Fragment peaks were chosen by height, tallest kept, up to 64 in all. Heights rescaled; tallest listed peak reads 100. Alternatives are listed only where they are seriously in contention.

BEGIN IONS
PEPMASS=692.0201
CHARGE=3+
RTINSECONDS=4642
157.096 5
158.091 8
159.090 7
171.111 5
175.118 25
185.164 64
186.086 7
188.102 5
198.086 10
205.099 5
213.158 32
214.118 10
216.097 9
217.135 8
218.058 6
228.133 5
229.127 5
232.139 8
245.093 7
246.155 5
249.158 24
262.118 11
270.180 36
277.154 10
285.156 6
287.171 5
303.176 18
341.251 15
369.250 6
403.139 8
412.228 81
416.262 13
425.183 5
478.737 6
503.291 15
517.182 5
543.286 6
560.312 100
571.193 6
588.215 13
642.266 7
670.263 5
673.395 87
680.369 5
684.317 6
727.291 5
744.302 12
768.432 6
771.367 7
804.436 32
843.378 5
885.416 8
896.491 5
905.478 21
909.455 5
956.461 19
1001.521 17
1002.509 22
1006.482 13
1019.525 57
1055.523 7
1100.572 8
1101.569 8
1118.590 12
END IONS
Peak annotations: 175.118 [y1], 246.155 [y2], 416.262 [y4], 503.291 [y5], 560.312 [y6], 673.395 [y7], 804.436 [y8], 905.478 [y9], 1019.525 [y10], 1118.590 [y11], 213.158 [b2], 270.180 [b3], 369.250 [b4], 885.416 [b10], 956.461 [b11], 1055.523 [b12], 158.091 [y1-NH3], 229.127 [y2-NH3], 543.286 [y6-NH3], 1001.521 [y10-H2O], 1002.509 [y10-NH3], 1100.572 [y11-H2O], 1101.569 [y11-NH3], 185.164 [a2], 341.251 [a4], 157.096 [int. GV], 171.111 [int. IG], 186.086 [int. NA], 188.102 [int. NT-CO], 198.086 [int. NT-H2O], 214.118 [int. VN], 216.097 [int. NT], 218.058 [int. GC(+57.02)], 285.156 [int. NAV], 403.139 [int. AGC(+57.02)N]
Potential peptides:
1. VIGVGGAGC(+57.02)NAVNTMIGSGLAR - 0.99
Mods: carbamidomethylation on C9; Matched intensity: 70%; Backbone bonds with an ion: 14 of 21; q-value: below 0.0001; Measured neutral mass: 2073.038 Da; Residues the ladder does not order: V1-I2, G5-N10, G19-L20

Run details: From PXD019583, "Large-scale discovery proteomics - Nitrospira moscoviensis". Taxonomy: Nitrospira moscoviensis. Recorded for this sample: run type: fraction series; strain: M-1; genome: NZ_CP011801.1; material: cells; medium: NOB mineral salts medium with nitrite; setting: membrane bioreactor, steady state; extract: soluble protein fraction, high pH reversed-phase fractionated; fraction: high pH fraction 8. Digestion of the proteins employed trypsin. Instrument: Q Exactive.